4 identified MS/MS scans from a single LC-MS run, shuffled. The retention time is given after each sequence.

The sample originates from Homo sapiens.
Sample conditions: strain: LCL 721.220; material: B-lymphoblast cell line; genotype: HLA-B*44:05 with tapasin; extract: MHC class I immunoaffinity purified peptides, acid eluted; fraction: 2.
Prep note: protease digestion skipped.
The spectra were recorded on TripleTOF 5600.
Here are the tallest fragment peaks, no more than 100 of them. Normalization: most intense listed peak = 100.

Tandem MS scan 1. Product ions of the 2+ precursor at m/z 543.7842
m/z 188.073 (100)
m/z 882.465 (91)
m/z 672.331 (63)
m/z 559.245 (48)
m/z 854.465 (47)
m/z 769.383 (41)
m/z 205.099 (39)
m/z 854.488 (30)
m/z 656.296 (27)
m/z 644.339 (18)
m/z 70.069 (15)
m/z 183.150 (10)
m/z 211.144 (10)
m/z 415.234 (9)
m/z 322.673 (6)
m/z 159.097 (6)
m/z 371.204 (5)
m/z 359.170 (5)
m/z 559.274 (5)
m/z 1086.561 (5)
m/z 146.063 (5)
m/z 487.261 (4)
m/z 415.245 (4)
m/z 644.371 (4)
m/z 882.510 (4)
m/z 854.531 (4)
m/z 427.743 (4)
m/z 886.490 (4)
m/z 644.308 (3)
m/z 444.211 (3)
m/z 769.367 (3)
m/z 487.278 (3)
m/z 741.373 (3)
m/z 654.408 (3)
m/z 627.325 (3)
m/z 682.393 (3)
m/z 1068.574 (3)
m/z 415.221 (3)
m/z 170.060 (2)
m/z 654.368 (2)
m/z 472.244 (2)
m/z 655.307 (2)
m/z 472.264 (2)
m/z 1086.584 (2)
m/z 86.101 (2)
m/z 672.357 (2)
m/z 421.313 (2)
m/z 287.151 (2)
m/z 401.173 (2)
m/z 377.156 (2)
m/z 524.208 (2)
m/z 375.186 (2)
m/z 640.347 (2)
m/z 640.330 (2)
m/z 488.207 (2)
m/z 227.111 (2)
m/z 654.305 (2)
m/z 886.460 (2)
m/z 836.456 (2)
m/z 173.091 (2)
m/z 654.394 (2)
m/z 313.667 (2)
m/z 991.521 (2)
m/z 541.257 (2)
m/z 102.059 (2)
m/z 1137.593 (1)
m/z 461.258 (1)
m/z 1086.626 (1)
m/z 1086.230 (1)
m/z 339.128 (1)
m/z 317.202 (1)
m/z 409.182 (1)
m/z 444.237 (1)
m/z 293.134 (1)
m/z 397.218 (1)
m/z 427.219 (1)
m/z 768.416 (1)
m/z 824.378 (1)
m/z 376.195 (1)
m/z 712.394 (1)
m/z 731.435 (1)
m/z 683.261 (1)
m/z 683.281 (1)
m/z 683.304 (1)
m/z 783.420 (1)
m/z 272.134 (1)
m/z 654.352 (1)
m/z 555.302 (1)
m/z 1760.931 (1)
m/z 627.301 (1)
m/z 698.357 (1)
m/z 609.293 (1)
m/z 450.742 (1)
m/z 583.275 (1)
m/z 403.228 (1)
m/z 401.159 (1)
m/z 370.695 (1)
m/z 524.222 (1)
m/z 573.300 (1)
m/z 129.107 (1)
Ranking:
1. AESRDIPIW (prob. 0.98)
Ion assignments: 205.099 -> y1, 415.234 -> y3, 886.490 -> y7, 559.245 -> b5, 672.331 -> b6, 769.383 -> b7, 882.465 -> b8, 655.307 -> b6-NH3, 376.195 -> b7-H2O++, 173.091 -> a2, 644.339 -> a6, 1086.561 -> p, 183.150 -> internal IP-CO, 211.144 -> internal IP, 272.134 -> internal RD, 359.170 -> internal SRD, 488.207 -> internal ESRD
Elution time: 46.9 minutes

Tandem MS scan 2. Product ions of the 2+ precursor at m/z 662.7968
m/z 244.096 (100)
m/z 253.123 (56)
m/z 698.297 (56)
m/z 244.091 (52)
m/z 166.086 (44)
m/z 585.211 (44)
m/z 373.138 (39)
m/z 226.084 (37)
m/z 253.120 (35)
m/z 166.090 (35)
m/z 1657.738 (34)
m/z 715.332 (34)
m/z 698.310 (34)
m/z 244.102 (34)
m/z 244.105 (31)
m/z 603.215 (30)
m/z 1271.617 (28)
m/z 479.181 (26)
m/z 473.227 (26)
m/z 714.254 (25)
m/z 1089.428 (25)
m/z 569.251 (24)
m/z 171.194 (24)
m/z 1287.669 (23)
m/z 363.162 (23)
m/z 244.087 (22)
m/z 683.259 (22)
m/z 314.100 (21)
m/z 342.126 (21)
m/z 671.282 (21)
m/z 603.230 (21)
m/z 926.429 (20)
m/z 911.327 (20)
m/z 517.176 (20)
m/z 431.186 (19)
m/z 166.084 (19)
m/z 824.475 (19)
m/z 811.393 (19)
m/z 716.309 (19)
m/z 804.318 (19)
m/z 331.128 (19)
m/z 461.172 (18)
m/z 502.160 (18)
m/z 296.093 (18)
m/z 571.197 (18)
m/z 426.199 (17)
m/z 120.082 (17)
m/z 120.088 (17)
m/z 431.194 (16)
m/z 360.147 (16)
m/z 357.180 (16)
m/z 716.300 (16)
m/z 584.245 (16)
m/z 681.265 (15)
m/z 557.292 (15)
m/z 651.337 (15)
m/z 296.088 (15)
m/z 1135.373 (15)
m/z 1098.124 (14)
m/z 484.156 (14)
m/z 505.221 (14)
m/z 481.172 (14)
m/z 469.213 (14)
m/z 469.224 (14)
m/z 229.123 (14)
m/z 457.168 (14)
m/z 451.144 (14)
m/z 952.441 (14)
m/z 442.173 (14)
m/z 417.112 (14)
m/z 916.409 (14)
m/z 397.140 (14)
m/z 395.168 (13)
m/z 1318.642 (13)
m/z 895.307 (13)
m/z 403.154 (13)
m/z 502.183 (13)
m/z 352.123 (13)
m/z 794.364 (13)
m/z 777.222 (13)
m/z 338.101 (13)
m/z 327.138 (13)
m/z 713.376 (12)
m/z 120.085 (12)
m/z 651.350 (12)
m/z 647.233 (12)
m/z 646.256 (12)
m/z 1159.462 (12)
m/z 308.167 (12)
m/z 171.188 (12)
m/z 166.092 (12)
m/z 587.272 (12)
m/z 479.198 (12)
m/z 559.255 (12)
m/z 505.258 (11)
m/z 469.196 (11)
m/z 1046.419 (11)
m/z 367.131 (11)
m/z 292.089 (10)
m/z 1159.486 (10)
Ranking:
1. NEEETLLDQSF (prob. 0.99)
Ion assignments: 166.086 -> y1, 253.120 -> y2, 244.091 -> b2, 373.138 -> b3, 502.183 -> b4, 603.230 -> b5, 716.309 -> b6, 363.162 -> y3-H2O, 479.181 -> y4-NH3, 226.084 -> b2-H2O, 585.211 -> b5-H2O, 698.297 -> b6-H2O, 811.393 -> b7-H2O, 926.429 -> b8-H2O, 331.128 -> internal DQS, 357.180 -> internal LDQ, 473.227 -> internal EETL, 120.082 -> F immonium
Elution time: 54.8 minutes

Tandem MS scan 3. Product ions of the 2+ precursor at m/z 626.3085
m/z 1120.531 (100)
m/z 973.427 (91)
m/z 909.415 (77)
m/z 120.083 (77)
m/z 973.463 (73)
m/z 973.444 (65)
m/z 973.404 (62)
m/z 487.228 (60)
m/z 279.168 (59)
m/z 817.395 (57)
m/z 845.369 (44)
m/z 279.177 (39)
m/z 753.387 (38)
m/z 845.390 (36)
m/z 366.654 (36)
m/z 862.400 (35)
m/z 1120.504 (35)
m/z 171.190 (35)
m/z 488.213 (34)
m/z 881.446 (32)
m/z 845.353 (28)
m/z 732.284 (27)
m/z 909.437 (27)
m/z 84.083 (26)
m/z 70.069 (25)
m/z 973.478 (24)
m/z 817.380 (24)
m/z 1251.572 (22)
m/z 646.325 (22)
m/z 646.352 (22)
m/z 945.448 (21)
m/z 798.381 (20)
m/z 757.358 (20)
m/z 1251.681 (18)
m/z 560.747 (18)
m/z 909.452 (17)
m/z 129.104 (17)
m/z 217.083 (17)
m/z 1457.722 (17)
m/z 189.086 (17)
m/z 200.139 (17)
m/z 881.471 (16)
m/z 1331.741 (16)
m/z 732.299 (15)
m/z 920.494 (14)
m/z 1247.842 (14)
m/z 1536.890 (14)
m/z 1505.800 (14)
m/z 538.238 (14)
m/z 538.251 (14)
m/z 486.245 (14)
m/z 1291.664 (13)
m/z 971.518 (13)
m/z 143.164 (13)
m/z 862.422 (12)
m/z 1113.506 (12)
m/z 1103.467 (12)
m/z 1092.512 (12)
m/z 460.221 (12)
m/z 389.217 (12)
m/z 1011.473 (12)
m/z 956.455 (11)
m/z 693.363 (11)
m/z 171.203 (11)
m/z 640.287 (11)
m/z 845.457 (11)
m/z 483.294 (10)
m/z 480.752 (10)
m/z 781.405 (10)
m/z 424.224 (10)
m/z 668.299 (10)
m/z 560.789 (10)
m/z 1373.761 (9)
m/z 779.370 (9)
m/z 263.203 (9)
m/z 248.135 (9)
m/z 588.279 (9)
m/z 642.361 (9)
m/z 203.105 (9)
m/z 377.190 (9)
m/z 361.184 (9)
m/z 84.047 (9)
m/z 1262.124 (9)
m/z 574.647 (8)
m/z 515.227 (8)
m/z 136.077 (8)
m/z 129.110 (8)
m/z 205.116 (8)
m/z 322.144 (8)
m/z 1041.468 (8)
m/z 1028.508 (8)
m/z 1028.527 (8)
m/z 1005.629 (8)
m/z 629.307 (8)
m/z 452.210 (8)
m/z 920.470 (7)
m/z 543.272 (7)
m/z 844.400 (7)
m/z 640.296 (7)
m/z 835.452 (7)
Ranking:
1. SEDRPM[+15.9949]LQFL (prob. 0.99)
Ion assignments: 279.168 -> y2, 920.494 -> y7, 217.083 -> b2, 488.213 -> b4, 732.299 -> b6, 366.654 -> b6++, 845.390 -> b7, 973.444 -> b8, 487.228 -> b8++, 1120.504 -> b9, 560.747 -> b9++, 389.217 -> y3-H2O, 668.299 -> b6-CH4SO, 1103.467 -> b9-NH3, 189.086 -> a2, 817.395 -> a7, 945.448 -> a8, 1092.512 -> a9, 120.083 -> F immonium
Elution time: 50.0 minutes

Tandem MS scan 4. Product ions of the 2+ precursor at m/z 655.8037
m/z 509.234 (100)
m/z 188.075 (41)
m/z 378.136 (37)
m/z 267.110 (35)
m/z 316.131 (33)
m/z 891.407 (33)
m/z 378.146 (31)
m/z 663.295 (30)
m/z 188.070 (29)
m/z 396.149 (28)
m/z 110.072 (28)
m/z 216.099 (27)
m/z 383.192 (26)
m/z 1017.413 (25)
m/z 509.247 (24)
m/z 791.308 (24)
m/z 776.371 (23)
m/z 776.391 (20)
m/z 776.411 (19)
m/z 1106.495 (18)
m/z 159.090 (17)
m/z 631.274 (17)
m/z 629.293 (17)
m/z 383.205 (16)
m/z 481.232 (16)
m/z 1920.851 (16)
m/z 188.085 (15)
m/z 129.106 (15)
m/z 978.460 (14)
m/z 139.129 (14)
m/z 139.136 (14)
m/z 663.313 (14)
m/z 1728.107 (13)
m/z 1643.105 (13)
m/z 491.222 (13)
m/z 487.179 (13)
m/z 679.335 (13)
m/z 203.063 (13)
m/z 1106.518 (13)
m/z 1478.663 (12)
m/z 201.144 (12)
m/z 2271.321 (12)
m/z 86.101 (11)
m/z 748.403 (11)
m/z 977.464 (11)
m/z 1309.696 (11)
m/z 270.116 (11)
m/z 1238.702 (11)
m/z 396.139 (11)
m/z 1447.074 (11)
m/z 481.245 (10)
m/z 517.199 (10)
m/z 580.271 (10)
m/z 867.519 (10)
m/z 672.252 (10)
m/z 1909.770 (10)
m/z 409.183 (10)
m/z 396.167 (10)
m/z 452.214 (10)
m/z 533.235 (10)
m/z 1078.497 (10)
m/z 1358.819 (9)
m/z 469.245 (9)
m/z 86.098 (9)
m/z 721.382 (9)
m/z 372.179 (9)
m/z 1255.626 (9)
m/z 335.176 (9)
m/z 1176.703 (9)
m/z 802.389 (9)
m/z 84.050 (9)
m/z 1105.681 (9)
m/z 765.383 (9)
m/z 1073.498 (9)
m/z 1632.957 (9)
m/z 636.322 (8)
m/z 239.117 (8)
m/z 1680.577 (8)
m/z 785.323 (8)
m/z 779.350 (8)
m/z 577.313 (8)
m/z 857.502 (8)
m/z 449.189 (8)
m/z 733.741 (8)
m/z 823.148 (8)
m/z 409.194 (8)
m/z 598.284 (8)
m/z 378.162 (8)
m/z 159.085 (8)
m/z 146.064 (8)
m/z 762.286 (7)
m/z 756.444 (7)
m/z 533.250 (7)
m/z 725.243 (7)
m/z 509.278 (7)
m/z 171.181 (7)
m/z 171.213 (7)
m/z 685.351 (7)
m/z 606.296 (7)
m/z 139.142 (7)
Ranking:
1. HEELPGLDSQW (prob. 0.99)
Ion assignments: 802.389 -> y7, 267.110 -> b2, 396.149 -> b3, 509.234 -> b4, 606.296 -> b5, 663.313 -> b6, 776.391 -> b7, 891.407 -> b8, 978.460 -> b9, 1106.518 -> b10, 316.131 -> y2-NH3, 517.199 -> y4-H2O, 631.274 -> y5-NH3, 378.136 -> b3-H2O, 491.222 -> b4-H2O, 239.117 -> a2, 481.245 -> a4, 748.403 -> a7, 372.179 -> internal EEL, 383.192 -> internal PGLD, 598.284 -> internal PGLDSQ, 86.098 -> L/I immonium, 110.072 -> H immonium, 159.090 -> W immonium
Elution time: 50.3 minutes